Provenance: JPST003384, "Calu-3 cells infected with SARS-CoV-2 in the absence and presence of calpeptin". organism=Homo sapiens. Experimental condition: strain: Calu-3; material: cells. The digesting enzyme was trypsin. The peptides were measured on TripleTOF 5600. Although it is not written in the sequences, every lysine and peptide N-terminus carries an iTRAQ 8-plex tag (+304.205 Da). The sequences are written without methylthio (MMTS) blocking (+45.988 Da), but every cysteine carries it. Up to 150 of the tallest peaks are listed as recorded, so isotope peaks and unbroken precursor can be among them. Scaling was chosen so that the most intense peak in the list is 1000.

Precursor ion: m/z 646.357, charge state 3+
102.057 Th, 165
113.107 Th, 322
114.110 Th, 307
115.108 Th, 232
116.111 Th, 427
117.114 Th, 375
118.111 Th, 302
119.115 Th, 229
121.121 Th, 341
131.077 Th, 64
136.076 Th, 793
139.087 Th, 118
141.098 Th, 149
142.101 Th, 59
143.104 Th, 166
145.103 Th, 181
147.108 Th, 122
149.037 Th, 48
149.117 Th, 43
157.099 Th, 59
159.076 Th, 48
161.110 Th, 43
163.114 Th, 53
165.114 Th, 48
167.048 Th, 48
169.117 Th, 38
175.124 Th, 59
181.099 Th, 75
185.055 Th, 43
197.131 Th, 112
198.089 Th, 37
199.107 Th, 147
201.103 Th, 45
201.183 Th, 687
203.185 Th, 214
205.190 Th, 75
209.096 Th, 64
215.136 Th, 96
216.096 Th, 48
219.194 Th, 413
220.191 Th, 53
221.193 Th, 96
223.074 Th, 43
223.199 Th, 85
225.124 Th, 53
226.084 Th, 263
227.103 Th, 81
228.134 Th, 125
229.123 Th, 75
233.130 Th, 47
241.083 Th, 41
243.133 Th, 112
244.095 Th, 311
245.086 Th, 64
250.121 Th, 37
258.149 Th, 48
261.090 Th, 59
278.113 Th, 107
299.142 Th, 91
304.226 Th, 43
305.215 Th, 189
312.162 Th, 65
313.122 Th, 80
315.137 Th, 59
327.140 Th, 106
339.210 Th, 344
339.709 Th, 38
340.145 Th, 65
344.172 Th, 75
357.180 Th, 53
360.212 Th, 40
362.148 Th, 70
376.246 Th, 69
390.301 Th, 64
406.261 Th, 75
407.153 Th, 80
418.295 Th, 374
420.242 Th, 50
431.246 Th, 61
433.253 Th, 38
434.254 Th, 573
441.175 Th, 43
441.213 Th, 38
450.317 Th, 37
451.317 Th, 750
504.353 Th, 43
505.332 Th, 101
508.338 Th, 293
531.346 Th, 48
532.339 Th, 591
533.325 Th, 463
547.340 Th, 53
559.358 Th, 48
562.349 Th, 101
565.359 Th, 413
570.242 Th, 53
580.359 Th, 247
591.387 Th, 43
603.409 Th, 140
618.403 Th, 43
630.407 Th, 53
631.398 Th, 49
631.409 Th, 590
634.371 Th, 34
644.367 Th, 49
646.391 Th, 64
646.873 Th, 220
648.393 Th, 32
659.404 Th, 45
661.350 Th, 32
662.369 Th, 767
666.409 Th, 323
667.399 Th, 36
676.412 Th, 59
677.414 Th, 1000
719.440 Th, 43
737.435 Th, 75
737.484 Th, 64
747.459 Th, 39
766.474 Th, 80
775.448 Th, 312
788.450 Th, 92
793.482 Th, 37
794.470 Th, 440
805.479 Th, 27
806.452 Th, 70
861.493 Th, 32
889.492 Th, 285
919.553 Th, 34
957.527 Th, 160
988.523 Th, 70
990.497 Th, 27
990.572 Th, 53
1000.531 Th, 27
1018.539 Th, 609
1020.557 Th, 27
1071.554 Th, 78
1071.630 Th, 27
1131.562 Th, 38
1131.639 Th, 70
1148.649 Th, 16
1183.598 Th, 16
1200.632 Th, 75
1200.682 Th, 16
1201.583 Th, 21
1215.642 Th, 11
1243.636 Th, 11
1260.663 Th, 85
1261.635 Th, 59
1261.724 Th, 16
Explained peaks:
  113.11 reporter
  114.11 reporter
  115.11 reporter
  116.11 reporter
  117.11 reporter
  118.11 reporter
  119.12 reporter
  121.12 reporter
  305.22 cleaved tag
  339.21 y3 2+
  339.71 y3 2+ M+1
  406.26 a1
  434.25 b1
  451.32 y1
  505.33 a2
  533.33 b2
  562.35 y2-H2O
  580.36 y2
  634.37 a3
  659.40 y3-H2O
  662.37 b3
  677.41 y3
  747.46 a4
  775.45 b4
  788.45 y4-H2O
  806.45 y4
  861.49 a5
  889.49 b5
  1000.53 b6-H2O
  1018.54 b6
  1243.64 b8-NH3
  1260.66 b8
Suggested sequence: EVELNELEPEK - 0.99
Modifications: only the fixed ones | Calculated mass: 1936.0614 Da | Taxon: Homo sapiens | Order taken from the database: none